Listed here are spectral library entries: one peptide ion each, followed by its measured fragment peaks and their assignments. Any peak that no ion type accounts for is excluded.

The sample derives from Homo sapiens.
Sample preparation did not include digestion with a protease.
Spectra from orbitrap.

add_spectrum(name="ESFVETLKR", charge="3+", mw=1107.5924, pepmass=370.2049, mass=np.array([84.045,84.081,86.097,102.055,120.081,175.119,187.144,189.087,199.072,200.139,201.124,215.139,219.150,229.119,247.145,259.176,298.180,303.216,314.693,323.699,364.228,416.298,517.348,628.379,646.388,745.460,892.526]), h=np.array([165,43,270,70,1000,207,154,32,73,81,112,80,206,65,36,94,39,65,438,188,35,66,360,78,484,687,179]), assignment=["imm E-H2O","imm K-NH3","imm L/I","a1","imm F","y1","TL-CO internal","a2","b2-H2O","y3-NH3++","VE-CO internal","TL internal","FV-CO internal","VE internal","FV internal","y4++","y7+++","y2","y5-H2O++","y5++","y6-H2O++","y3","y4","y5-H2O","y5","y6","y7"])
Assignment confidence: 0.99

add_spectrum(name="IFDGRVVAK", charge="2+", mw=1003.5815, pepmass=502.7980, mass=np.array([72.082,84.081,86.097,120.081,129.103,130.087,147.113,200.140,201.125,218.150,233.165,261.160,317.219,376.187,589.312,629.411,660.386,688.381,726.432,744.438,759.453,787.449,830.490,858.483,873.497,874.487,891.506,1004.592]), h=np.array([69,103,924,214,144,114,178,23,24,110,377,67,21,23,32,371,31,66,65,789,99,202,75,196,50,55,1000,977]), assignment=["imm V","imm K-NH3","imm L/I","imm F","y1-H2O","y1-NH3","y1","y2-H2O","y2-NH3","y2","a2","b2","y3","b3","b5","y6","a6","b6","y7-H2O","y7","a7","b7","a8","b8","y8-H2O","y8-NH3","y8","precursor"])
Assignment confidence: 0.99

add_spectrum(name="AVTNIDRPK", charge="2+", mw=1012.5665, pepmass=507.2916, mass=np.array([72.081,74.061,84.081,86.097,112.087,129.103,130.086,143.118,171.113,173.129,201.123,216.098,244.166,272.134,272.161,400.267,515.295,614.321,628.378,725.396,742.423,753.392,770.411,826.441,843.472,942.536]), h=np.array([172,87,32,51,37,49,32,469,253,32,22,99,61,33,37,100,203,23,225,42,327,30,19,196,1000,45]), assignment=["imm V","imm T","imm K-NH3","imm L/I","imm R-NH3","y1-H2O","y1-NH3","a2","b2","VT-CO internal","VT internal","TN internal","y2","DR internal","b3","y3","y4","b6","y5","y6-NH3","y6","b7-NH3","b7","y7-NH3","y7","y8"])
Assignment confidence: 0.99

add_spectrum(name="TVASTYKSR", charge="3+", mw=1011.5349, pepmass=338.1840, mass=np.array([72.082,74.061,84.081,136.076,173.129,175.119,183.114,201.124,262.152,318.678,327.683,390.247,456.254,553.313,654.359,741.392,794.415,812.434]), h=np.array([569,967,244,216,1000,325,97,358,172,65,235,235,75,304,294,651,122,774]), assignment=["imm V","a1","imm K-NH3","imm Y","a2","y1","b2-H2O","b2","y2","y5-H2O++","y5++","y3","y8++","y4","y5","y6","y7-H2O","y7"])
Assignment confidence: 0.90

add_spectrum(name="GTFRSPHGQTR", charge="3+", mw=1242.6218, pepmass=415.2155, mass=np.array([110.072,112.087,120.081,131.081,141.065,157.097,159.077,175.120,185.092,259.141,276.166,299.657,314.664,323.669,404.224,444.225,461.247,521.283,531.272,549.280,598.308,695.356,755.394,782.395,783.403,938.491,1068.540,1085.562,1186.607]), h=np.array([290,43,86,147,26,28,103,195,146,68,38,88,37,53,50,49,1000,46,26,180,196,45,575,34,218,90,160,568,273]), assignment=["imm H","imm R-NH3","imm F","a2","b2-H2O","SP-CO internal","b2","y1","SP internal","y2-NH3","y2","y5++","b6-H2O++","b6++","y3","y4-NH3","y4","a5","b5-H2O","b5","y5","y6","a7","y7","b7","y8","y9-NH3","y9","y10"])
Assignment confidence: 0.99